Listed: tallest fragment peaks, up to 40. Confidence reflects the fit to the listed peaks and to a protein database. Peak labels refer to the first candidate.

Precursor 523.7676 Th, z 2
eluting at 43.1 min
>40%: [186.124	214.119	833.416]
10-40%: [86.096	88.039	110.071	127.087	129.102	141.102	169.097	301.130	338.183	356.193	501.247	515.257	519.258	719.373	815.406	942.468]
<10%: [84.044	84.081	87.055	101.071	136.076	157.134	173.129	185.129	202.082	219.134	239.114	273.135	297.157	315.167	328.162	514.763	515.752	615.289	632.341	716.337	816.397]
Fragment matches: y(2) at 219.134; y(3) at 356.193; y(4) at 519.258; y(5) at 632.341; y(6) at 719.373; y(7) at 833.416; b(2) at 214.119; b(3) at 328.162; y(3)-H2O at 338.183; y(4)-H2O at 501.247; y(7)-H2O at 815.406; y(7)-NH3 at 816.397; a(1) at 87.055; a(2) at 186.124; precursor-H2O++ at 514.763; precursor-NH3++ at 515.257; internal NS at 202.082; internal HT at 239.114; internal YH-CO at 273.135; internal NSI-H2O at 297.157; internal YH at 301.130; internal NSI at 315.167; imm L/I at 86.096; imm H at 110.071; imm Y at 136.076
What it could be:
- NVNSIYHTV, confident
Modifications: none
Chemical formula: C46H71N13O15
Calculated mass: 1045.5193 Da
Intensity explained: 75%
Cleavages seen: 6 of 8
Measured neutral mass: 1045.521 Da
Order not fixed by the main ion series: N1-V2, T8-V9

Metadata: The origin of the sample is Homo sapiens. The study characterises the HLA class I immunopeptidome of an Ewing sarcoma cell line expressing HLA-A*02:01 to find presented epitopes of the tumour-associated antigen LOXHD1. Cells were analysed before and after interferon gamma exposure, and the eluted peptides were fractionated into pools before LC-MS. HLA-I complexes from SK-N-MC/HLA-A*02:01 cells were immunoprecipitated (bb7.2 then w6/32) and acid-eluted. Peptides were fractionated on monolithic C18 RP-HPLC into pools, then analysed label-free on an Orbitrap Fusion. Sample details: run type: fraction series; strain: SK-N-MC expressing HLA-A*02:01; material: cells; health: Ewing sarcoma; treatment: interferon gamma; dose: 100 IU/mL; time: 24 h; extract: HLA class I peptides (bb7.2 immunoprecipitation); fraction: 5. These peptides were analyzed without prior protease digestion. Spectra were acquired by HCD fragmentation; the instrument was Orbitrap Fusion.